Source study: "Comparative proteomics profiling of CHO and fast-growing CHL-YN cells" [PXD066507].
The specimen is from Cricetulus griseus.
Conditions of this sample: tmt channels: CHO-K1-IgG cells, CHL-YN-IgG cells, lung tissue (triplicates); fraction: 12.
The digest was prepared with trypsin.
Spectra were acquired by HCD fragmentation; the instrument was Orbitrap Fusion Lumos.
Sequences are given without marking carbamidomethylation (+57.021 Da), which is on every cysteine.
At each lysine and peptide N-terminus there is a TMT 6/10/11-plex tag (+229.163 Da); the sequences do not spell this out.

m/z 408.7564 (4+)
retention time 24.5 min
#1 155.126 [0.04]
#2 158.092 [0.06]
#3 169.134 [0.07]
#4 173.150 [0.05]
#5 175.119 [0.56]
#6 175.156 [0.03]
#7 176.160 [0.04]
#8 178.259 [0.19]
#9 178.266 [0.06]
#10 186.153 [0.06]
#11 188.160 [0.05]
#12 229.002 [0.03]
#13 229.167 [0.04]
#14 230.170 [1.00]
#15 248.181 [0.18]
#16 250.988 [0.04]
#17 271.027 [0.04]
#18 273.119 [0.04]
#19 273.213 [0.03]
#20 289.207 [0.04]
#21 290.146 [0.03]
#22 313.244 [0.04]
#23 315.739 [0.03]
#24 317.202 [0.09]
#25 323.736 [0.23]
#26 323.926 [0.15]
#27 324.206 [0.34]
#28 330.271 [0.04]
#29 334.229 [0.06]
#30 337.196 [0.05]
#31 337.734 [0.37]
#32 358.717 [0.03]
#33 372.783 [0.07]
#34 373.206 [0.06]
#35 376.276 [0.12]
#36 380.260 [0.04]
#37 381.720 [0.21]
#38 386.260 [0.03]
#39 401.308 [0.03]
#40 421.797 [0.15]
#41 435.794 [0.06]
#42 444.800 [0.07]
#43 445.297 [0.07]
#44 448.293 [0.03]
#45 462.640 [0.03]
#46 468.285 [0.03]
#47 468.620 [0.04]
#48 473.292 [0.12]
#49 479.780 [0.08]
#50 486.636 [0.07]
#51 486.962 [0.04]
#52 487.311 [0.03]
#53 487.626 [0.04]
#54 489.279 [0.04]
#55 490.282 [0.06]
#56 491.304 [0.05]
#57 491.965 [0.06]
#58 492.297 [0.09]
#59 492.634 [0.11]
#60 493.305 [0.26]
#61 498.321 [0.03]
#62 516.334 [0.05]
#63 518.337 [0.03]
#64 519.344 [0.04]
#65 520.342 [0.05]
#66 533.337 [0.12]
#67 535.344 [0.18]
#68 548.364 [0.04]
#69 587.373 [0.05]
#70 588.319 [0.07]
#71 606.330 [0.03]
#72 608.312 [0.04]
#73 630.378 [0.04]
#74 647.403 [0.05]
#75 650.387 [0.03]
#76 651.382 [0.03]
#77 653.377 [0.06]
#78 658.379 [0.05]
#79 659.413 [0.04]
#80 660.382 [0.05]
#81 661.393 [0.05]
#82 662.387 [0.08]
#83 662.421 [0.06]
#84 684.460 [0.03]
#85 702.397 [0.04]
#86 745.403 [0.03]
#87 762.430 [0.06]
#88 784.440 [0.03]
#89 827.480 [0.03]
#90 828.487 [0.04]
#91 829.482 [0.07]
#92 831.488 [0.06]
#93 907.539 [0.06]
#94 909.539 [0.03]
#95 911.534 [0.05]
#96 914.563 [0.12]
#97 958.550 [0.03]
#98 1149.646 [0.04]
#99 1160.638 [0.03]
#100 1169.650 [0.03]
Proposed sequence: SKPVN(+0.98)KDR (99%)
Modifications: deamidation on N5
Chemical formula: C63[13C]12H129N16[15N]3O20
Theoretical neutral mass: 1630.9975 Da
Precursor mass error: -0.6 ppm
Intensity explained: 44%
Cleavages seen: 7 of 7
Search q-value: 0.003
Protein match: Small nuclear ribonucleoprotein Sm D2 (Snrpd2, A0A9J7JZT0)
Location: 87-94
Species: Cricetulus griseus
Measured neutral mass: 1630.996 Da
Residues the ladder does not order: none
Assigned peaks: 230.170: tag ion | 175.119: y1 | 337.734: b2++ | 324.206: y3++ | 493.305: b5++ | 381.720: y4++ | 317.202: b1 | 479.780: y6++ | 486.636: b7+++ | 588.319: internal-N(+0.98)KD | 762.430: y4 | 373.206: y4-NH3++ | 158.092: y1-NH3 | 435.794: b4++ | 647.403: y3 | 273.119: y2-NH3 | 630.378: y3-NH3 | 289.207: a1 | 386.260: b3++ | 745.403: y4-NH3 | 958.550: y6 | 448.293: b6+++ | 784.440: internal-PVN(+0.98)KD | 290.146: y2